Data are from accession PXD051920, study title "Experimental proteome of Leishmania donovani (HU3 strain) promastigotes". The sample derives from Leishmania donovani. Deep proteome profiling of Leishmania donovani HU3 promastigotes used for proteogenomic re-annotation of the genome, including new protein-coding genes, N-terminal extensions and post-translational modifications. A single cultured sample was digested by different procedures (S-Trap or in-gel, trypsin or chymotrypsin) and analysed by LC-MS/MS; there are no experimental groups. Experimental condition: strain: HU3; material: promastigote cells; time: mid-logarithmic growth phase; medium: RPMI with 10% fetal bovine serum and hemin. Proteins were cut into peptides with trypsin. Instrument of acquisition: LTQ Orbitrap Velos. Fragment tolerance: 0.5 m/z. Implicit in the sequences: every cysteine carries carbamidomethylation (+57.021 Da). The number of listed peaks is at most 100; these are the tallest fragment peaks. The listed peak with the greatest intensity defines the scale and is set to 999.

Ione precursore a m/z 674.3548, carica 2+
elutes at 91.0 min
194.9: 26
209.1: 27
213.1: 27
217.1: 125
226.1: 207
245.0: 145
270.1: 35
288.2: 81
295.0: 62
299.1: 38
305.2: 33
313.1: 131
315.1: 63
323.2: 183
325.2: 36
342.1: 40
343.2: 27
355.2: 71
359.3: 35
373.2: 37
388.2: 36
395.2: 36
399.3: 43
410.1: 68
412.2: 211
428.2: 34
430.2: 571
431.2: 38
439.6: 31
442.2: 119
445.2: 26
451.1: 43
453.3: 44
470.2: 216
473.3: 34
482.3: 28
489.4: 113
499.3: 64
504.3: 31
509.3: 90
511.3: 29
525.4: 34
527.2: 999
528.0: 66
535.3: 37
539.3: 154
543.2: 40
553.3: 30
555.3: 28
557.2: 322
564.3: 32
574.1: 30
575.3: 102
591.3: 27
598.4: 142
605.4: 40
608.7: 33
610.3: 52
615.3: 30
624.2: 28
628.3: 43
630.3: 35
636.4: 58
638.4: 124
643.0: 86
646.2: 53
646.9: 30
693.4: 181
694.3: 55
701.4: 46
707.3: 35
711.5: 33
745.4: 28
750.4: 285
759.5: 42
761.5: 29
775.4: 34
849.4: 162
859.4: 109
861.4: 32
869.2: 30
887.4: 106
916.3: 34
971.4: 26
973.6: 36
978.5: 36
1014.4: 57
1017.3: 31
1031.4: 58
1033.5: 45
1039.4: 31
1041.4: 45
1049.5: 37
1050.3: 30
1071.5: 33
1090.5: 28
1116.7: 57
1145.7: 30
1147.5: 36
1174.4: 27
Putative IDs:
1) AVQAEVGGFTNVR (0.99)
Modifications: none
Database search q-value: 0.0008
Observed mass: 1346.695 Da
Peak annotations: b3+ (299.1) | a4+ (342.1) | y3+ (388.2) | b5-NH3+ (482.3) | y4+ (489.4) | b5+ (499.3) | b6+ (598.4) | y5+ (636.4) | b7-NH3+ (638.4) | y6+ (693.4) | y6+ 13C (694.3) | y7+ (750.4) | y8+ (849.4) | b9+ (859.4) | y9+ (978.5) | y10+ (1049.5)